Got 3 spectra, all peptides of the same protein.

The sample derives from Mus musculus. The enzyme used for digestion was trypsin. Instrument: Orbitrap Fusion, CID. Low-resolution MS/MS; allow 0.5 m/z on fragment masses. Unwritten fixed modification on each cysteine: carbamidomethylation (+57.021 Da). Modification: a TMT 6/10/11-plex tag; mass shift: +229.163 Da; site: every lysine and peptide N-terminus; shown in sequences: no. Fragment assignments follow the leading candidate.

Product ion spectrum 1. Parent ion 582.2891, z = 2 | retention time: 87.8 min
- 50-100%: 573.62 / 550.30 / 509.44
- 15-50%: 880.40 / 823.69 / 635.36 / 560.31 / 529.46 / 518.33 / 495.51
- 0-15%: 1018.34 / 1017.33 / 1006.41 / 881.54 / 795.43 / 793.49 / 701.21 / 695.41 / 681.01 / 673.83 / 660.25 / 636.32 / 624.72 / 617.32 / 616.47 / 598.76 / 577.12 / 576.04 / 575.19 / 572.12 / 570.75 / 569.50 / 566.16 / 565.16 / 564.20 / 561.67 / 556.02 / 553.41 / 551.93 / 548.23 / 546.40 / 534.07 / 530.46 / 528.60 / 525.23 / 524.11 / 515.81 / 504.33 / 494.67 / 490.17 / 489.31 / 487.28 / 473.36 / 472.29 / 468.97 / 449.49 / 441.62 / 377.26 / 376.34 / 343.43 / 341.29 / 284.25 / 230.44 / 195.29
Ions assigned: y2 (284.25), y3 (341.29), b1 (343.43), y4-NH3 (487.28), y4 (504.33), b7^2 (509.44), b3 (529.46), b3 iso1 (530.46), p-H2O^2 (573.62), y5 (635.36), y5 iso1 (636.32), b5 (823.69), b6 (880.40), b6 iso1 (881.54)
What it could be:
* LADMYGHQ	95%

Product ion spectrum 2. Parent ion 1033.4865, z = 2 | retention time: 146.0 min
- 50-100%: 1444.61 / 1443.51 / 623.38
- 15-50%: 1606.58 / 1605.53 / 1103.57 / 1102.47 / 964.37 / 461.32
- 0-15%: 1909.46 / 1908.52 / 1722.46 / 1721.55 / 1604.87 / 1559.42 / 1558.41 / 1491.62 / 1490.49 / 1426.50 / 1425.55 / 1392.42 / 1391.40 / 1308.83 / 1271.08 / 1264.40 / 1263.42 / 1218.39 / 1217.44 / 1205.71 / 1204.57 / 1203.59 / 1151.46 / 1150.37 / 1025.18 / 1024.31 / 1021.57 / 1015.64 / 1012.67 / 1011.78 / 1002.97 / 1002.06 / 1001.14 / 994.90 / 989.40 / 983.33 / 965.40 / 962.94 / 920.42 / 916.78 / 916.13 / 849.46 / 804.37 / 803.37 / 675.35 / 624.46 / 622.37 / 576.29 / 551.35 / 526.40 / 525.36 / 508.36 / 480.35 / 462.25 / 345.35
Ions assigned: b1 (345.35), y5 (461.32), y5 iso1 (462.25), a2 (480.35), b2 (508.36), y6 (576.29), b3 (623.38), b3 iso1 (624.46), y7 (675.35), y8 (803.37), y8 iso1 (804.37), b5 (849.46), b6 (964.37), b6 iso1 (965.40), p-H2O^2 (1024.31), y10 (1102.47), y10 iso1 (1103.57), b7 (1150.37), b7 iso1 (1151.46), y11 (1217.44), y11 iso1 (1218.39), b8 (1263.42), b8 iso1 (1264.40), b9 (1391.40), b9 iso1 (1392.42), y13-H2O (1425.55), y13-NH3 (1426.50), y13 (1443.51), y13 iso1 (1444.61), b10 (1490.49), b10 iso1 (1491.62), b11 (1605.53), b11 iso1 (1606.58), y15 (1721.55), y15 iso1 (1722.46)
What it could be:
* DYDPEDWLQVDGATGR	99%

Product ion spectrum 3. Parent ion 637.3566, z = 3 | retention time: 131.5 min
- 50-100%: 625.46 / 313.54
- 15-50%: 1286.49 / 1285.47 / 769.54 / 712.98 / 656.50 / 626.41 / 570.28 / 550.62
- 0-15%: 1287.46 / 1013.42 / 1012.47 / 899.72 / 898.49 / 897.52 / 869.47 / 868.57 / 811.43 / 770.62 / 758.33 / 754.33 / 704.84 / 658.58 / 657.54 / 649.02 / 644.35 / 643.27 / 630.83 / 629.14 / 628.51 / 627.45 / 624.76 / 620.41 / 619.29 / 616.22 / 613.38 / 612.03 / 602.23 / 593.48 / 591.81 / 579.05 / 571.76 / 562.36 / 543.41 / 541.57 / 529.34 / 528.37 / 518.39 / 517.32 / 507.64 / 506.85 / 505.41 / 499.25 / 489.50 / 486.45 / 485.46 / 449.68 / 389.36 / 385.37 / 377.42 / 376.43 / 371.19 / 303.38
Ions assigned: y5^2 (313.54), b7^2 (506.85), y4 (528.37), y4 iso1 (529.34), b3 (543.41), b8^2 (550.62), b9-H2O^2 or b9-NH3^2 (570.28), b9^2 (579.05), y5 (625.46), y5 iso1 (626.41), b4 (656.50), b4 iso1 (657.54), y6 (754.33), b5 (769.54), b5 iso1 (770.62), y7 (811.43), b14^2 (868.57), b6 (897.52), y9 (1013.42)
What it could be:
* LSLLLQDSGEPPQQR	99%

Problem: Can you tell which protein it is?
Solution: Cadherin-15 (Cdh15, P33146).

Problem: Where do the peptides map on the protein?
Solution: DYDPEDWLQVDGATGR (414-429), LSLLLQDSGEPPQQR (556-570), LADMYGHQ (777-784).

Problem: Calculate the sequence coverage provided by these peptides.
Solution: Coverage = 39/784 residues = 5%.